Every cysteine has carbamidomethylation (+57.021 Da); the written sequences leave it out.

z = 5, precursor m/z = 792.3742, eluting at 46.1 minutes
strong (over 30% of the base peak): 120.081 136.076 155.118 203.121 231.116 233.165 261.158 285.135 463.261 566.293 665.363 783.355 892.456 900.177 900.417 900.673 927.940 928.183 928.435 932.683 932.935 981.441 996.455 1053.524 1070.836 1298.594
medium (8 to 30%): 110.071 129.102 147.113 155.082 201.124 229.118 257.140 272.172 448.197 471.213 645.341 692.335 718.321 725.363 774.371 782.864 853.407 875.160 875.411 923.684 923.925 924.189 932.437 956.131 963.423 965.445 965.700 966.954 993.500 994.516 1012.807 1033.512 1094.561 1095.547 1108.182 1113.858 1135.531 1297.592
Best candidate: VMETSAQSSGDHQEQHVSVQEMQELKETLNQAETK at M+1
Match confidence: 0.60
Other contenders: anything else (prob. 0.40)
Labelled peaks:
y1+	147.11
y9+	1033.51
y18++	1053.52
y26+++	1012.81
y28+++	1070.84
b2+	231.12
y1-H2O+	129.10
a2+	203.12
imm H	110.07

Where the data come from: Sample: Homo sapiens. The proteins underwent trypsin digestion. Dissociation method: HCD.